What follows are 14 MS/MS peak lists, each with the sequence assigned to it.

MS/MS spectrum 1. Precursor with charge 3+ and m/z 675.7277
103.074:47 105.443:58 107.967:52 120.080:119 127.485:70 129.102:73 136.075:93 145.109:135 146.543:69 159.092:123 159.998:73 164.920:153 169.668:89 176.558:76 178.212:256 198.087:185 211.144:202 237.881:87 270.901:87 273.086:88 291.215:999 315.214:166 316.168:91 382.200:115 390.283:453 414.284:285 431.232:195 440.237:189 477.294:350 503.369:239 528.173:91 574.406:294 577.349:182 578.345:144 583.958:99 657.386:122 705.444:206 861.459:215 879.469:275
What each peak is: {"y1": 291.215, "y2": 390.283, "y3": 503.369, "y4": 574.406, "y5": 705.444, "b2": 315.214, "b3": 414.284, "b4": 577.349, "b7": 879.469, "b7-H2O": 861.459, "internal IMA": 316.168, "Y immonium": 136.075, "whole tag": 145.109}
Candidate sequences:
  (+144.10)-AVVYSNTIQSIMAIVK(+144.10) (0.99)
Error: +1.4 ppm; Source protein: Guanine nucleotide-binding protein G(i) subunit alpha-2 (Gnai2, P08752); Position in protein: 71-86; Measured neutral mass: 2024.161 Da

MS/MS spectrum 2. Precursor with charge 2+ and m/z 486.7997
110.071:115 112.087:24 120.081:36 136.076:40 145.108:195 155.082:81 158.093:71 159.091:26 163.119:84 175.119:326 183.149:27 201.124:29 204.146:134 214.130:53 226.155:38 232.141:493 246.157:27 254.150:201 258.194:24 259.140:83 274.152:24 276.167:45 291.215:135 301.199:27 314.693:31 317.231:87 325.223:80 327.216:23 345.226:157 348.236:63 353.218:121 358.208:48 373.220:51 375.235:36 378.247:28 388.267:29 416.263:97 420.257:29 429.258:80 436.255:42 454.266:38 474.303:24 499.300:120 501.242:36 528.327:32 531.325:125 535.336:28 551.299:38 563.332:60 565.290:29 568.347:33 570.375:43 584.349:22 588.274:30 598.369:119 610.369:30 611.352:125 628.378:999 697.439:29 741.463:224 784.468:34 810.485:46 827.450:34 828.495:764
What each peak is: {"y1": 175.119, "y2": 276.167, "y3": 375.235, "y4": 474.303, "y5": 531.325, "y6": 628.378, "y6++": 314.693, "y7": 741.463, "b1": 232.141, "b2": 345.226, "b4": 499.300, "b5": 598.369, "b6": 697.439, "y1-NH3": 158.093, "y2-NH3": 259.140, "y3-NH3": 358.208, "y6-H2O": 610.369, "y6-NH3": 611.352, "b2-H2O": 327.216, "a1": 204.146, "a2": 317.231, "a5": 570.375, "internal PG": 155.082, "internal VT": 201.124, "internal PGV": 254.150, "internal PGVV": 353.218, "internal PGVVT": 454.266, "R-NH3 immonium": 112.087, "whole tag": 145.108}
Candidate sequences:
  (+144.10)-SLPGVVTR (0.99)
Error: -3.8 ppm; Source protein: Isocitrate dehydrogenase [NAD] subunit gamma 1, mitochondrial (Idh3g, P70404); Position in protein: 150-157; Measured neutral mass: 971.585 Da

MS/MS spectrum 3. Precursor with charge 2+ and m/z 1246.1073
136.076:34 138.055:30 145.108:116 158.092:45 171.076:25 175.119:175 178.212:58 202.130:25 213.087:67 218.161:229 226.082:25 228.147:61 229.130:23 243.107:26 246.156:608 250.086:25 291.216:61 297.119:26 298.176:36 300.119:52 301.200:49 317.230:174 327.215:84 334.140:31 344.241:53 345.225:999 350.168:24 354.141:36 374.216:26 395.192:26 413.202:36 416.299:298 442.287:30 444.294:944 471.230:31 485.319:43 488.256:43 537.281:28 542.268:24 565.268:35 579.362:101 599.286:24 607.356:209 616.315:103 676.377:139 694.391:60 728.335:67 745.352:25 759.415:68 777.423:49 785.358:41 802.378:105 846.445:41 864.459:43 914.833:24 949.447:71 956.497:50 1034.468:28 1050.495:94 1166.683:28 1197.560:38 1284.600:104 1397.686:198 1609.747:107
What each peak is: {"y1": 175.119, "y3": 374.216, "y4": 488.256, "y5": 616.315, "y6": 745.352, "y7": 802.378, "y8": 949.447, "y9": 1050.495, "y10": 1197.560, "y10++": 599.286, "y11": 1284.600, "y12": 1397.686, "y14": 1609.747, "b1": 246.156, "b2": 345.225, "b3": 444.294, "b4": 607.356, "b5": 694.391, "y1-NH3": 158.092, "y2-H2O": 228.147, "y2-NH3": 229.130, "y4-NH3": 471.230, "y6-NH3": 728.335, "y7-NH3": 785.358, "b2-H2O": 327.215, "b5-H2O": 676.377, "b6-H2O": 777.423, "b7-H2O": 864.459, "a1": 218.161, "a2": 317.230, "a3": 416.299, "a4": 579.362, "internal PD": 213.087, "internal QN": 243.107, "internal SPD": 300.119, "internal FGE": 334.140, "internal VYS": 350.168, "internal SPDI": 413.202, "Y immonium": 136.076, "whole tag": 145.108}
Candidate sequences:
  (+144.10)-TVVYSTSPDISFTFGEQNQAR (0.99)
Error: -5.9 ppm; Source protein: Ecto-ADP-ribosyltransferase 3 (Art3, Q8R2G4); Position in protein: 159-179; Measured neutral mass: 2490.200 Da

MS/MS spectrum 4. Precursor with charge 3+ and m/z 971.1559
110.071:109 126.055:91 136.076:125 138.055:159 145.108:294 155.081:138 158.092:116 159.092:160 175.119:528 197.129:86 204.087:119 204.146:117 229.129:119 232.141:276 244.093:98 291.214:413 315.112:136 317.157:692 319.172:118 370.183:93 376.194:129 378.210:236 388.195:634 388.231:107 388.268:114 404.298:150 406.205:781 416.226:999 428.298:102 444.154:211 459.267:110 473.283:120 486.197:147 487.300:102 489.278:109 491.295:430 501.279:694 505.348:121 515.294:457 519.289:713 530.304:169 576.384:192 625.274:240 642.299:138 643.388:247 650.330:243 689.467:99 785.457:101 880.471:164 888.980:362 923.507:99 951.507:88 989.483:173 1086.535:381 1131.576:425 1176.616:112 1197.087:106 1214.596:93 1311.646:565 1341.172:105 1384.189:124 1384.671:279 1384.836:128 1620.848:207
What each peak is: {"y1": 175.119, "y5": 459.267, "y6": 530.304, "y7": 643.388, "y10": 989.483, "y11": 1086.535, "y13": 1214.596, "y14": 1311.646, "y17": 1620.848, "y18++": 888.980, "y22++": 1131.576, "y23++": 1197.087, "b1": 232.141, "b2": 319.172, "b3": 406.205, "b4": 519.289, "b5": 650.330, "y1-NH3": 158.092, "y2-NH3": 229.129, "y18-NH3++": 880.471, "b3-H2O": 388.195, "b4-H2O": 501.279, "a1": 204.146, "a3": 378.210, "a4": 491.295, "internal PG": 155.081, "internal PV": 197.129, "internal PGC(+57.02)": 315.112, "internal PGC(+57.02)E": 444.154, "internal PSWD": 486.197, "internal PSWDR": 642.299, "W immonium": 159.092, "whole tag": 145.108}
Candidate sequences:
  (+144.10)-SSSLMPSWDRPVLPGAPGC(+57.02)ELAGGVAR (0.99)
Error: -4.9 ppm; Source protein: Actin-like protein 10 (Actl10, A2AKE7); Position in protein: 9-35; Measured neutral mass: 2910.446 Da

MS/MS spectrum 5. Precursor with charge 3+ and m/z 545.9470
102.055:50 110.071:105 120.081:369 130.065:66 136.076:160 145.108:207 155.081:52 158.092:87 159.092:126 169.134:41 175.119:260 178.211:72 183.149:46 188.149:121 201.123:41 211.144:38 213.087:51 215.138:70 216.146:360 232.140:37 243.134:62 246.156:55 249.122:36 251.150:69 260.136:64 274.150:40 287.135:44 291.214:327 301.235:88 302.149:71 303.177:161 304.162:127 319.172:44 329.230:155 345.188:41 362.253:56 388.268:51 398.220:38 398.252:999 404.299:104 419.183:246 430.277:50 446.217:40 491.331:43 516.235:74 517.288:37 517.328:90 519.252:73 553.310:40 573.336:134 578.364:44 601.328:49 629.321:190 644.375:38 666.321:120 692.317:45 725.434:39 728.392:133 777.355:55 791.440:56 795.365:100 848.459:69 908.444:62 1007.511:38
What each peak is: {"y1": 175.119, "y2": 232.140, "y3": 303.177, "y5": 519.252, "y6": 666.321, "y7": 795.365, "y8": 908.444, "y9": 1007.511, "b2": 419.183, "b3": 516.235, "b4": 629.321, "b5": 728.392, "y1-NH3": 158.092, "y7-H2O": 777.355, "y8-NH3++": 446.217, "a4": 601.328, "E immonium": 102.055, "F immonium": 120.081, "whole tag": 145.108}
Candidate sequences:
  (+144.10)-C(+57.02)NPLVLEFTDAGR (0.99)
Error: -1.0 ppm; Measured neutral mass: 1634.819 Da

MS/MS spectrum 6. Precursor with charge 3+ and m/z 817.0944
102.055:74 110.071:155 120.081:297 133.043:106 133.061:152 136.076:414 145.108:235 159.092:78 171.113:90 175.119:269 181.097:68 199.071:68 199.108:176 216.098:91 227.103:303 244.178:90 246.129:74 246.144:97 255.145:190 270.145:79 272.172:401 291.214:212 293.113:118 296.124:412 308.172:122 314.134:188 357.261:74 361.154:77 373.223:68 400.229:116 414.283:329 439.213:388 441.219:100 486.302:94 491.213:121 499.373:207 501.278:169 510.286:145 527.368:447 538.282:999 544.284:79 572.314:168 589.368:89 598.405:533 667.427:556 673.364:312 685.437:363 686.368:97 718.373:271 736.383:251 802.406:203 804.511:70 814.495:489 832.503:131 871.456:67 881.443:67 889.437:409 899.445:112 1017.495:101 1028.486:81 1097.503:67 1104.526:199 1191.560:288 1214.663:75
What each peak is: {"y1": 175.119, "y2": 272.172, "y3": 400.229, "y4": 501.278, "y5": 572.314, "y6": 673.364, "y7": 802.406, "y8": 889.437, "y9": 1017.495, "y10": 1104.526, "y11": 1191.560, "b1": 244.178, "b2": 357.261, "b3": 414.283, "b4": 527.368, "b5": 598.405, "b6": 685.437, "b7": 832.503, "y2-NH3": 255.145, "b6-H2O": 667.427, "b7-H2O": 814.495, "a4": 499.373, "a7": 804.511, "internal LG": 171.113, "internal PE-CO": 199.108, "internal SQ": 216.098, "internal PE": 227.103, "internal PES-H2O": 296.124, "internal PES": 314.134, "E immonium": 102.055, "F immonium": 120.081, "whole tag": 145.108}
Candidate sequences:
  (+144.10)-VLGLASFPESLSSQSETATQPR (0.99)
Error: -0.2 ppm; Source protein: Uncharacterized protein C5orf52 homolog (Q9CR34); Position in protein: 2-23; Measured neutral mass: 2448.261 Da

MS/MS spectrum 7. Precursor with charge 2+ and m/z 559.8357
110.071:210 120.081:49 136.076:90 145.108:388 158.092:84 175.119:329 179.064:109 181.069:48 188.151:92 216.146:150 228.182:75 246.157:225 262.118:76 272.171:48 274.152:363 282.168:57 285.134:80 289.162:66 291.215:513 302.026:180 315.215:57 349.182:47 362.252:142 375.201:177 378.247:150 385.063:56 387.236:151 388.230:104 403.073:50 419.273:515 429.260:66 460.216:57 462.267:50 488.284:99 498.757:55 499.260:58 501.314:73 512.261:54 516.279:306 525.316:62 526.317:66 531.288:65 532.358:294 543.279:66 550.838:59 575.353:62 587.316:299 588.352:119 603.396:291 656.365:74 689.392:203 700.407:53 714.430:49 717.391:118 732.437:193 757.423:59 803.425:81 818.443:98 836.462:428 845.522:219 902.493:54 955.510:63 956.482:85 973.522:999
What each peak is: {"y1": 291.215, "y2": 362.252, "y3": 419.273, "y4": 532.358, "y5": 603.396, "y6": 732.437, "y7": 845.522, "b1": 274.152, "b2": 387.236, "b3": 516.279, "b4": 587.316, "b5": 700.407, "b6": 757.423, "y6-H2O": 714.430, "a1": 246.157, "a3": 488.284, "whole tag": 145.108}
Candidate sequences:
  (+144.10)-ELEALGAK(+144.10) (0.99)
Error: -1.6 ppm; Source protein: Dynein, axonemal, heavy chain 10 (Dnah10, D3YYQ8); Position in protein: 3408-3415; Measured neutral mass: 1117.657 Da

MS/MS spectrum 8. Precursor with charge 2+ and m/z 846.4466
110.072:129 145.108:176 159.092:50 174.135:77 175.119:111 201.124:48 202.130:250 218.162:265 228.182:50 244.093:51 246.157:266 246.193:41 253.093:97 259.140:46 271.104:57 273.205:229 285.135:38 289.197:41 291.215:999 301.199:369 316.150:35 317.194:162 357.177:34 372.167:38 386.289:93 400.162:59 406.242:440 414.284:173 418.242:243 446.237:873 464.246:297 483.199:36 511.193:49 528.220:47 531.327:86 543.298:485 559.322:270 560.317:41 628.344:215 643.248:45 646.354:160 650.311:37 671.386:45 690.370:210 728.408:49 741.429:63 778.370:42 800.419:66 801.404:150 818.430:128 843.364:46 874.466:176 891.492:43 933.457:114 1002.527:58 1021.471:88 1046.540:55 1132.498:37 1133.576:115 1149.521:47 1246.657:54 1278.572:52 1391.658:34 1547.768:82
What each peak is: {"y1": 291.215, "y2": 406.242, "y3": 543.298, "y4": 690.370, "y5": 818.430, "y6": 933.457, "y7": 1046.540, "y8": 1133.576, "y9": 1246.657, "b1": 246.157, "b2": 317.194, "b3": 446.237, "b4": 559.322, "b5": 646.354, "b7": 874.466, "b8": 1002.527, "y1-H2O": 273.205, "y5-H2O": 800.419, "y5-NH3": 801.404, "b5-H2O": 628.344, "b6-H2O": 741.429, "a1": 218.162, "a2": 289.197, "a3": 418.242, "a4": 531.327, "internal LS": 201.124, "internal DQ": 244.093, "internal HD": 253.093, "internal FH": 285.135, "internal SLD": 316.150, "internal LDQ": 357.177, "internal FHD": 400.162, "internal DQFH": 528.220, "H immonium": 110.072, "whole tag": 145.108}
Candidate sequences:
  (+144.10)-TAELSLDQFHDK(+144.10) (0.99)
Error: +1.0 ppm; Source protein: Calnexin (Canx, P35564); Position in protein: 172-183; Measured neutral mass: 1690.879 Da

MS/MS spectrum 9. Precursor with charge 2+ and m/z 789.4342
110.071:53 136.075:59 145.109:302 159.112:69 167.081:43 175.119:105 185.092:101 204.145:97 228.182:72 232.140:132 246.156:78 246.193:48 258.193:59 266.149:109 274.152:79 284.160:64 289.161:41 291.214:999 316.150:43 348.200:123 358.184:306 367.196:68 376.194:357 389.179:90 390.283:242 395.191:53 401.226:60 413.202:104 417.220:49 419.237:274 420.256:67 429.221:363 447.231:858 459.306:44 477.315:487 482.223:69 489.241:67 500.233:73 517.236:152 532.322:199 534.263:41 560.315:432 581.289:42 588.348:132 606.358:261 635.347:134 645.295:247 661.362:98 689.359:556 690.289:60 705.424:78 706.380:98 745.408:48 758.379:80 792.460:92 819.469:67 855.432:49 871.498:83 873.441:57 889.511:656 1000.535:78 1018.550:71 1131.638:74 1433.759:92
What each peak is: {"y1": 291.214, "y2": 390.283, "y3": 477.315, "y4": 606.358, "y5": 705.424, "y6": 792.460, "y7": 889.511, "y8": 1018.550, "y9": 1131.638, "b1": 232.140, "b2": 289.161, "b3": 376.194, "b4": 447.231, "b5": 560.315, "b6": 689.359, "b8": 873.441, "y3-H2O": 459.306, "y4-H2O": 588.348, "y7-H2O": 871.498, "y8-H2O": 1000.535, "b3-H2O": 358.184, "b4-H2O": 429.221, "b8-H2O": 855.432, "a1": 204.145, "a3": 348.200, "a4": 419.237, "a5": 532.322, "a6": 661.362, "internal PS-H2O": 167.081, "internal PS": 185.092, "internal PSV-H2O": 266.149, "internal PSV": 284.160, "internal SVE": 316.150, "internal EPSV": 413.202, "internal PSVES": 500.233, "whole tag": 145.109}
Candidate sequences:
  (+144.10)-SGSALEPSVESVK(+144.10) (0.99)
Error: -0.8 ppm; Source protein: Protein phosphatase 1B (Ppm1b, P36993); Position in protein: 91-103; Measured neutral mass: 1576.854 Da

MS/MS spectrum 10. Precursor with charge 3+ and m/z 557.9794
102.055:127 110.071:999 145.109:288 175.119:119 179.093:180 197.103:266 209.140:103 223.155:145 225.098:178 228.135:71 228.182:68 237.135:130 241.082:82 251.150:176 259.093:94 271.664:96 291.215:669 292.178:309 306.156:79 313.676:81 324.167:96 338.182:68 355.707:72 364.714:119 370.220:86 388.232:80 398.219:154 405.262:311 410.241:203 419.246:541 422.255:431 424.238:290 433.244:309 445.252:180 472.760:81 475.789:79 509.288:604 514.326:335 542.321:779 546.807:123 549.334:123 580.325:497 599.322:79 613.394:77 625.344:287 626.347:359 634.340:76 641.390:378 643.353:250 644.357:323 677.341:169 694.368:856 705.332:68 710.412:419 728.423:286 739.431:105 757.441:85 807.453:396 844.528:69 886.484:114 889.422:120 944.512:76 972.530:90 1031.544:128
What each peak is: {"y1": 291.215, "y2": 422.255, "y3": 509.288, "y4": 580.325, "y5": 694.368, "y6": 807.453, "y7": 944.512, "y7++": 472.760, "y8": 1031.544, "y10++": 634.340, "b1": 292.178, "b2": 405.262, "b3": 542.321, "b3++": 271.664, "b4": 641.390, "b5": 728.423, "b5++": 364.714, "b6++": 433.244, "b8++": 546.807, "y5-NH3": 677.341, "b5-H2O": 710.412, "b5-H2O++": 355.707, "b6-H2O++": 424.238, "a3": 514.326, "a4": 613.394, "internal SH-CO": 197.103, "internal HV-CO": 209.140, "internal IH-CO": 223.155, "internal SH": 225.098, "internal LN": 228.135, "internal HV": 237.135, "internal IH": 251.150, "internal HVS-H2O": 306.156, "internal HVS": 324.167, "internal SHL": 338.182, "H immonium": 110.071, "whole tag": 145.109}
Candidate sequences:
  (+144.10)-FIHVSHLNASMK(+144.10) (0.99)
Error: -0.4 ppm; Source protein: NADH dehydrogenase [ubiquinone] 1 alpha subcomplex subunit 9, mitochondrial (Ndufa9, Q9DC69); Position in protein: 164-175; Measured neutral mass: 1670.916 Da

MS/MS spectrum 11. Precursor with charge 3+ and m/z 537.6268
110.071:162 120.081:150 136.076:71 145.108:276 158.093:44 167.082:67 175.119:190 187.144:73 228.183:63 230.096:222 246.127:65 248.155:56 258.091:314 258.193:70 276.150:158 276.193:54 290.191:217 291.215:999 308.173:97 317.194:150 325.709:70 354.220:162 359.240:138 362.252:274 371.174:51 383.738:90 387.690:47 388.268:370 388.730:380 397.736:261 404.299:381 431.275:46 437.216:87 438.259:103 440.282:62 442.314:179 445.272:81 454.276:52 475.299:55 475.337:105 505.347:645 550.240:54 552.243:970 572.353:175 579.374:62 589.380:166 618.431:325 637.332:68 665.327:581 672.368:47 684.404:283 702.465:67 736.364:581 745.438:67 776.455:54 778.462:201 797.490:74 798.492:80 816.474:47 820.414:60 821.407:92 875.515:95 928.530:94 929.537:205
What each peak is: {"y1": 291.215, "y2": 404.299, "y3": 505.347, "y4": 618.431, "y5": 778.462, "y6": 875.515, "y6++": 438.259, "b1": 308.173, "b2": 437.216, "b3": 552.243, "b4": 665.327, "b5": 736.364, "a4": 637.332, "internal PC(+57.02)-CO": 230.096, "internal PC(+57.02)": 258.091, "internal PC(+57.02)I": 371.174, "Y immonium": 136.076, "whole tag": 145.108}
Candidate sequences:
  (+144.10)-YEDLAPC(+57.02)ITLK(+144.10) (0.99)
Error: -2.7 ppm; Source protein: Tripeptidyl-peptidase 2 (Tpp2, Q64514); Position in protein: 781-791; Measured neutral mass: 1609.859 Da

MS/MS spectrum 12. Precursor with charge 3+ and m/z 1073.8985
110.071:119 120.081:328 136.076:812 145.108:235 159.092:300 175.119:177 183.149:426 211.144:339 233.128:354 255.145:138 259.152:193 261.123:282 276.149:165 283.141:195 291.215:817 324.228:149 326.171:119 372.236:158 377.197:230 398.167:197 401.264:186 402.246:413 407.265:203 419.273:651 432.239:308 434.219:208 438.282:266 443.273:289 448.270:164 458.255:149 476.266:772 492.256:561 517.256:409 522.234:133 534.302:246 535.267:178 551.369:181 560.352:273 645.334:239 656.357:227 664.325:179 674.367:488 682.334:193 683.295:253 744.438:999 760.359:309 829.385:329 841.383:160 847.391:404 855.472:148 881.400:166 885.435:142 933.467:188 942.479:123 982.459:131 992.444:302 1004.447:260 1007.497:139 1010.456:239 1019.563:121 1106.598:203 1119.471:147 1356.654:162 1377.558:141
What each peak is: {"y1": 291.215, "y2": 419.273, "y3": 534.302, "y5": 744.438, "y7": 1019.563, "y8": 1106.598, "b1": 276.149, "b2": 377.197, "b3": 476.266, "b5": 674.367, "b12": 1356.654, "y2-H2O": 401.264, "y2-NH3": 402.246, "y6-NH3": 855.472, "b3-H2O": 458.255, "b5-H2O": 656.357, "a3": 448.270, "internal PI-CO": 183.149, "internal PI": 211.144, "internal YP-CO": 233.128, "internal YP": 261.123, "internal PGQ": 283.141, "internal PIL": 324.228, "internal PLD": 326.171, "internal PGQD": 398.167, "F immonium": 120.081, "Y immonium": 136.076, "whole tag": 145.108}
Candidate sequences:
  (+144.10)-MTVPTPGQDGVEYPILTAVSFQPLDQK(+144.10) (0.90)
Error: -1.2 ppm; Source protein: Leucine rich repeat containing 37A (Lrrc37a, B1AWG4); Position in protein: 1329-1355; Measured neutral mass: 3218.674 Da

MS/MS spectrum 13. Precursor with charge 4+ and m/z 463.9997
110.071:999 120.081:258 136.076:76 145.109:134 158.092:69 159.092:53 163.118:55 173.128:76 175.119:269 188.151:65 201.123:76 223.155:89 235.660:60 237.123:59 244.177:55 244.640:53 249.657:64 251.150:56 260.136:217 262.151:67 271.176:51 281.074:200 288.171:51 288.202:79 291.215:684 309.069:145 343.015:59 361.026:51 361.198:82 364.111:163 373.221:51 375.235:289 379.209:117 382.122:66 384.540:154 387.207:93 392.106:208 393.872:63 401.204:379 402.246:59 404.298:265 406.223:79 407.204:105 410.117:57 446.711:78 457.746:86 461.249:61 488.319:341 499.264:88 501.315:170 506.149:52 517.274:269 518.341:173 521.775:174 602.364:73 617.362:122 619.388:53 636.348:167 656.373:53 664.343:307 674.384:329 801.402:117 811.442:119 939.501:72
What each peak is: {"y1": 175.119, "y2": 288.202, "y3": 375.235, "y4": 488.319, "y5": 617.362, "y6": 674.384, "y7": 811.442, "y7++": 406.223, "y8": 939.501, "b1": 244.177, "b2": 373.221, "b4": 517.274, "b5": 664.343, "b6": 801.402, "b6++": 401.204, "b7++": 457.746, "b8++": 521.775, "b9+++": 393.872, "y1-NH3": 158.092, "y2-NH3": 271.176, "y4-H2O++": 235.660, "y6-H2O": 656.373, "y8-H2O++": 461.249, "b4-H2O": 499.264, "a5": 636.348, "internal LS-CO": 173.128, "internal LS": 201.123, "internal HI-CO": 223.155, "internal HI": 251.150, "internal HIQ": 379.209, "H immonium": 110.071, "F immonium": 120.081, "whole tag": 145.109}
Candidate sequences:
  (+144.10)-VESGFHIQHGELSLR (0.99)
Error: -0.9 ppm; Source protein: Sperm microtubule inner protein 2 (Spmip2, A0A0G2JEB7); Position in protein: 91-105; Measured neutral mass: 1851.970 Da

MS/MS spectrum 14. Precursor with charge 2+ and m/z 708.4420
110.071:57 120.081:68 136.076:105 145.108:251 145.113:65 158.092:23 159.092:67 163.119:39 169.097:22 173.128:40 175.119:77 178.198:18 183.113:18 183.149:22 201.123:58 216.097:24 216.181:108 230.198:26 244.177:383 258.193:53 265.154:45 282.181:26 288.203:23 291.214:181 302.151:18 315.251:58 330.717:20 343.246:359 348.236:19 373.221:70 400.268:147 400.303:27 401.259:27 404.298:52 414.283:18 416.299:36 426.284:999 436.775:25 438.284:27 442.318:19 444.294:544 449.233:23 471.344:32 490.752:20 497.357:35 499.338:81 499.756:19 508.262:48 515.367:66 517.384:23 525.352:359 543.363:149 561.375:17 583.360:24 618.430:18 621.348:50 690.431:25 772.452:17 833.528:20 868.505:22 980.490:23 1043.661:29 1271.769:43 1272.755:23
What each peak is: {"y1": 291.214, "y2": 404.298, "y3": 517.384, "y4": 618.430, "y6": 833.528, "y8": 1043.661, "b1": 258.193, "b2": 373.221, "b4": 583.360, "a1": 230.198, "whole tag": 145.108}
Candidate sequences:
  (+144.10)-LDPINTTLLK(+144.10) (0.90)
Error: +3.9 ppm; Source protein: Protein NDRG3 (Ndrg3, Q9QYF9); Position in protein: 277-286; Measured neutral mass: 1414.869 Da

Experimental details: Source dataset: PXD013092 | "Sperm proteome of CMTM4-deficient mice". Sample organism: Mus musculus. Conditions of this sample: material: sperm; itraq mix: Cmtm4 knockout and wild type. For digestion, trypsin was used. Instrument of acquisition: Q Exactive.